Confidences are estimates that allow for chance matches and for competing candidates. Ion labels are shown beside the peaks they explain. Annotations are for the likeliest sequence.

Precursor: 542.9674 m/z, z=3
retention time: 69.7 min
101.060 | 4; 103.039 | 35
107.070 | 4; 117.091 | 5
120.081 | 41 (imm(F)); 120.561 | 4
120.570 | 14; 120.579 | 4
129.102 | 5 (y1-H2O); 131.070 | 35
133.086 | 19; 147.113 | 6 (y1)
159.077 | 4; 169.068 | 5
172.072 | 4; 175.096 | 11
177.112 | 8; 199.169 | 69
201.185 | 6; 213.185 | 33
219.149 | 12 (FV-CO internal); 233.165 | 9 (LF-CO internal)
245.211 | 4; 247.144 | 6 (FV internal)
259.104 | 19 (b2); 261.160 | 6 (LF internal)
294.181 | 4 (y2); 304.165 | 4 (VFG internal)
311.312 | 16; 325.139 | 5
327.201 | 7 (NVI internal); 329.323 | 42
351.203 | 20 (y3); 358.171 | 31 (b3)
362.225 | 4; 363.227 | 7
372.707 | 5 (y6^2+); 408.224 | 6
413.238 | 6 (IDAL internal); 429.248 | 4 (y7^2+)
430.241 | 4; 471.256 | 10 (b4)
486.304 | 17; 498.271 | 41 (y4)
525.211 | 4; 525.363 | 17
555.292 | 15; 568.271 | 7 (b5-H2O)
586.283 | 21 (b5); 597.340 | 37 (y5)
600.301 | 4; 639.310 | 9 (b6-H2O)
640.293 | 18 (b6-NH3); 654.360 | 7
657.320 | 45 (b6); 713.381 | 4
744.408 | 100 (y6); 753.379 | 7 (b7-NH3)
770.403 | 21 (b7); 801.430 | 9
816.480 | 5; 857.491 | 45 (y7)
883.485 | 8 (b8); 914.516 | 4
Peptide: [Carbamidomethyl]-SNVIDALLFVFGFK - 0.65
Neutral mass: 1625.880 Da

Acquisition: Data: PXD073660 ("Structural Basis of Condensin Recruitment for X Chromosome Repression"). The biological source of the sample is Caenorhabditis elegans. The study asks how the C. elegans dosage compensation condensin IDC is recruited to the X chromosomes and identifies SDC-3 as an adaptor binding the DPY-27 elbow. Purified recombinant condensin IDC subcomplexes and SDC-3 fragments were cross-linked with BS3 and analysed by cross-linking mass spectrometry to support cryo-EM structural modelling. Sample details: treatment: BS3 cross-linking; dose: 0.5 mM BS3; extract: in-gel trypsin digest of cross-linked bands. Enzyme: trypsin. Acquired on Orbitrap Ascend.